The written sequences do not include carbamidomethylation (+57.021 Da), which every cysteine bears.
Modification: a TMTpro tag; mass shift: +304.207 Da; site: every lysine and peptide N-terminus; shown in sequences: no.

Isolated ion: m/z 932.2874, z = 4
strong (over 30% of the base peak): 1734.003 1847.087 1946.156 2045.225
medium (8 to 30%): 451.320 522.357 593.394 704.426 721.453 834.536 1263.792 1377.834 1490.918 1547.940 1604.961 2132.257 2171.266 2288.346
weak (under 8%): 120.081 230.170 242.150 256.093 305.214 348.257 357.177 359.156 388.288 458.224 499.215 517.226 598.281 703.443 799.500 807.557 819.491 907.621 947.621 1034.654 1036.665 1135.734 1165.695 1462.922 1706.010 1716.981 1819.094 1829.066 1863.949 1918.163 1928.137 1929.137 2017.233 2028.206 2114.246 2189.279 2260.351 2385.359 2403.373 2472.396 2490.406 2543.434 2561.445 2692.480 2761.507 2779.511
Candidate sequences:
- VKAEVQNLGGELVVSGVDSAMSLIQAAK 0.98
Modifications: only the fixed ones | Molecular formula: C145[13C]21H284N36[15N]6O50S | Precursor error: -0.4 ppm | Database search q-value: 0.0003 | Protein: Catenin alpha-1 (Ctnna1, Q5U302) | Neutral mass: 3725.120 Da
Peak identities: y1 (451.320), y2 (522.357), y3 (593.394), y4 (721.453), y5 (834.536), y6 (947.621), y7 (1034.654), y8 (1165.695), b3 (907.621), b4 (1036.665), b5 (1135.734), b6 (1263.792), b7 (1377.834), b8 (1490.918), b9 (1547.940), b10 (1604.961), b11 (1734.003), b12 (1847.087), b13 (1946.156), b14 (2045.225), b15 (2132.257), b16 (2189.279), b17 (2288.346), b18 (2403.373), b19 (2490.406), b20 (2561.445), b21 (2692.480), b22 (2779.511), y4-H2O (703.443), y4-NH3 (704.426), b11-NH3 (1716.981), b12-H2O (1829.066), b13-H2O (1928.137), b13-NH3 (1929.137), b14-NH3 (2028.206), b15-H2O (2114.246), b16-H2O (2171.266), b18-H2O (2385.359), b19-H2O (2472.396), b20-H2O (2543.434), b22-H2O (2761.507), a8 (1462.922), a11 (1706.010), a12 (1819.094), a13 (1918.163), a14 (2017.233), a17 (2260.351), IQ internal (242.150), EVQ internal (357.177), SGVD internal (359.156), tag ion (305.214)

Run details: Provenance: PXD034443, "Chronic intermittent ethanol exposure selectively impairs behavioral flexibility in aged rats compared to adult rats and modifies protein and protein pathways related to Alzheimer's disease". The sample under study is from Rattus norvegicus. The sample: material: hippocampus; time: aged (70 weeks old at start); tmt mix: ethanol gavage and water gavage rats; fraction: 15. Protein digestion was performed with trypsin. Instrument | Q Exactive HF.